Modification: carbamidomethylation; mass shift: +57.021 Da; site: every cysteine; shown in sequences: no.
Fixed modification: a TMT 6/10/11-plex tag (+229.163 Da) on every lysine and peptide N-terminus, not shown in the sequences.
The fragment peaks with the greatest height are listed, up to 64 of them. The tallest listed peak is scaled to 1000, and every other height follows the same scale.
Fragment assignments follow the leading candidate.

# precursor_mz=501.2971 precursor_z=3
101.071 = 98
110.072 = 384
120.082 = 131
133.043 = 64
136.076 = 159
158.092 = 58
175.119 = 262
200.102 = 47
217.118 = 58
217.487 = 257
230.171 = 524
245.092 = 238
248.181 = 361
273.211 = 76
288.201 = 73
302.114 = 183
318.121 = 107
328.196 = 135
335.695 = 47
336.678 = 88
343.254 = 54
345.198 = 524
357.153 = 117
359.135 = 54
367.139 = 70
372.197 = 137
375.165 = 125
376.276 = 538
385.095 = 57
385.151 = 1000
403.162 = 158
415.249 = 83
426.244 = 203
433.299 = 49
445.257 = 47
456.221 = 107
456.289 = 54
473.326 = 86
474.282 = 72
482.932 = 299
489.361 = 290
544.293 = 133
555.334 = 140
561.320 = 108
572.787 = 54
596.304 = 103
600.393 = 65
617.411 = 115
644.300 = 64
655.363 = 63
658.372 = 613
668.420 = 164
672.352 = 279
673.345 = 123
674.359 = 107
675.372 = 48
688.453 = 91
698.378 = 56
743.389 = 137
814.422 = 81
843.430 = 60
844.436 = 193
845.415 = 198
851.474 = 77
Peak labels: 376.276 -> y1, 230.171 -> tag ion, 489.361 -> y2, 672.352 -> b4, 743.389 -> b5, 544.293 -> b3, 617.411 -> y3, 101.071 -> immonium Q, 688.453 -> y4, 415.249 -> b2, 814.422 -> b6, 600.393 -> y3-NH3
Ranking:
1. NAEQAAAQLK - 0.99
Modifications: only the fixed ones; Chemical formula: C59[13C]8H114N16[15N]2O20; Error: +1.9 ppm; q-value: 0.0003; Protein: Kinectin 1 (Ktn1, A0A8I6A4W2); Taxon: Rattus norvegicus; Precursor neutral mass: 1500.869 Da

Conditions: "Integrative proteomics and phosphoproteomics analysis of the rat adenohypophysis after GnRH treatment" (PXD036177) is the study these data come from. Sample from Rattus norvegicus. Experimental condition: material: adenohypophysis; multiplexed conditions: negative control and GnRH (gonadorelin) treated. The protein sample was treated with trypsin for digestion. Mass spectrometer Q Exactive HF, fragmentation HCD.